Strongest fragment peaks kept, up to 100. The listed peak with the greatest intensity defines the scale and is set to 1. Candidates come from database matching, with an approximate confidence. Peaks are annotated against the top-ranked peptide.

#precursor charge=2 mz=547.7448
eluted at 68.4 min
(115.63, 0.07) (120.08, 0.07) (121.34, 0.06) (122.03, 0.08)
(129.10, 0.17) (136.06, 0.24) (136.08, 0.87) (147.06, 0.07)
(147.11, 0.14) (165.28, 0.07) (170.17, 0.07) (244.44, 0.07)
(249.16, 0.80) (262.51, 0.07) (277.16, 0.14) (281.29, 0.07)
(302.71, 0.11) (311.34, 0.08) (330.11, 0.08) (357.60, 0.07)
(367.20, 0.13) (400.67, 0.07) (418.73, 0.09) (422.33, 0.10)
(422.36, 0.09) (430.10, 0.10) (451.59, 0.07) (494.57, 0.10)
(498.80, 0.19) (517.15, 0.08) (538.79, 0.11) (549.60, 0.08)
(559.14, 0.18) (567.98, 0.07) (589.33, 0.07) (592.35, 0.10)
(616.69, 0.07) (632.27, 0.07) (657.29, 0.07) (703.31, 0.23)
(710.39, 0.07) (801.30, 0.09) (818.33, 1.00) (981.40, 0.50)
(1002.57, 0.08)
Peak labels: y1-H2O at 129.10, immonium Y at 136.08, y1 at 147.11, a2 at 249.16, b2 at 277.16, y6-H2O^2 at 400.67, int(DAY[+79.9663]) at 430.10, int(DAY[+79.9663]E) at 559.14, y4 at 632.27, y5 at 703.31, y6-NH3 at 801.30, y6 at 818.33, y7 at 981.40
Best hit: LYDAY[+79.9663]ELK - secure
Modifications: phosphorylation on Y5
Theoretical neutral mass: 1093.4733 Da
Cleavages seen: 5 of 7
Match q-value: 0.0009
Source protein: Annexin A5 (ANXA5, P08758)
Protein positions: 90-97
Residues the ladder does not order: Y5-L7

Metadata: The material is from Homo sapiens. Experimental condition: material: brain tissue, hippocampal formation; clinical group: Alzheimer's disease (Braak stage III-IV); extract: Fe(III)-IMAC phosphopeptide enrichment. Peptides were generated by digestion with trypsin. Precursors were fragmented using HCD; instrument: Q Exactive HF.